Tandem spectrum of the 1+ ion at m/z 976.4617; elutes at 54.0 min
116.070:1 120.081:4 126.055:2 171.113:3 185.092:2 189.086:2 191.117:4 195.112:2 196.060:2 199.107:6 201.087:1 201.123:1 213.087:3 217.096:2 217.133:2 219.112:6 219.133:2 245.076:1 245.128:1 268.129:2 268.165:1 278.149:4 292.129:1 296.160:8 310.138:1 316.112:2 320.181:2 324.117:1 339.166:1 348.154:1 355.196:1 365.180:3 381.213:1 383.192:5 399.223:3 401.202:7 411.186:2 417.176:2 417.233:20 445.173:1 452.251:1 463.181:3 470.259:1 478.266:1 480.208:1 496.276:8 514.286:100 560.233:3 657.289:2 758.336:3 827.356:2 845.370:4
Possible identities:
- FAEDPPTSL [99%]
PTMs: none
Formula: C44H65N9O16
Error: -0.5 ppm
Explained intensity: 85%
Bond coverage: 7 of 8
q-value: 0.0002
Precursor neutral mass: 975.454 Da
Order not fixed by the main ion series: F1-A2
Annotation:
- 120.08: Imm-F
- 171.11: int PT-CO
- 185.09: int DP-CO
- 189.09: int TS
- 191.12: a2
- 195.11: int PP
- 199.11: int PT
- 201.09: int AE
- 201.12: y2-H2O
- 213.09: int DP
- 219.11: b2
- 219.13: y2
- 245.08: int ED
- 278.15: int PPT-H2O
- 296.16: int PPT
- 310.14: int DPP
- 316.11: int AED
- 320.18: y3
- 348.15: b3
- 383.19: int PPTS
- 399.22: y4-H2O
- 411.19: int DPPT
- 417.23: y4
- 445.17: b4-H2O
- 463.18: b4
- 496.28: y5-H2O
- 514.29: y5
- 560.23: b5
- 657.29: b6
- 758.34: b7
- 827.36: b8-H2O
- 845.37: b8

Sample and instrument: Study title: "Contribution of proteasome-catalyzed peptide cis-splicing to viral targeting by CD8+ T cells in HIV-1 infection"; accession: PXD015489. The sample derives from Homo sapiens. The sample: strain: C8166; material: T cell line cells; treatment: HIV-1 IIIB infection; extract: HLA class I-bound peptides (W6/32 immunoprecipitation). The peptides were not produced by a protease digestion step. Spectrometer: Orbitrap Fusion Lumos.